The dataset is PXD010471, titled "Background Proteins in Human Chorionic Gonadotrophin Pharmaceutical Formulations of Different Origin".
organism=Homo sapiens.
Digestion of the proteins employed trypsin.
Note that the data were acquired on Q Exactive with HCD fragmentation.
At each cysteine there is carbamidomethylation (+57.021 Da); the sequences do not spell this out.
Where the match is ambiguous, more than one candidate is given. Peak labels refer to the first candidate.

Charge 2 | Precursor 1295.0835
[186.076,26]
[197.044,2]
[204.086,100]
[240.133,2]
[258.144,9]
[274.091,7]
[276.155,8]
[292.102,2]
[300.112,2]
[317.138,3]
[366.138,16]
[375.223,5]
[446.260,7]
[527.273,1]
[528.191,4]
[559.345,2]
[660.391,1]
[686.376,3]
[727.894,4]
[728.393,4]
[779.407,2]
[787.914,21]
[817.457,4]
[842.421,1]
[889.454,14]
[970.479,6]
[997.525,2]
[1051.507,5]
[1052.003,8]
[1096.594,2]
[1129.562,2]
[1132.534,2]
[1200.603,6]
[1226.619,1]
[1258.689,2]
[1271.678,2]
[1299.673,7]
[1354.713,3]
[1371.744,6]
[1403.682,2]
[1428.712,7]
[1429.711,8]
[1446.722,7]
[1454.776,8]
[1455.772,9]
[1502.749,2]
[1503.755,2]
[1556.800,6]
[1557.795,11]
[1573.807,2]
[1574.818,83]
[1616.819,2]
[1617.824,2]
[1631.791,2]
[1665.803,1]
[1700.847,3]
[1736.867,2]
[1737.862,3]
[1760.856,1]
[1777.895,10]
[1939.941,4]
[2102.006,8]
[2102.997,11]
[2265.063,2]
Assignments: 276.155 y2 +EK | 375.223 y3 +V | 446.260 y4 +A | 559.345 y5 +L | 660.391 y6 +T | 317.138 b2 +CR | 527.273 b4 +PI | 997.525 b9 | 1096.594 b10 +V | 258.144 y2-H2O | 300.112 b2-NH3 | 186.076 oxonium HexNAc-H2O | 204.086 oxonium HexNAc | 366.138 oxonium HexHexNAc | 528.191 oxonium Hex2HexNAc | 686.376 Y0^2+ | 787.914 Y1^2+ | 889.454 Y2^2+ | 970.479 Y3^2+ | 1051.507 Y4^2+ | 1132.534 Y5^2+ | 1371.744 Y0 | 1574.818 Y1 | 1777.895 Y2 | 1939.941 Y3 | 2102.006 Y4 | 1052.003 Y4^2+ iso1 | 2102.997 Y4 iso1
Best hit: CRPINATLAVEK with an N-glycan of about 1216 Da, composition not settled, taking the precursor as the M+1 isotope peak
P(correct): 90%
Alternative assignments: none close
Observed mass: 2588.152 Da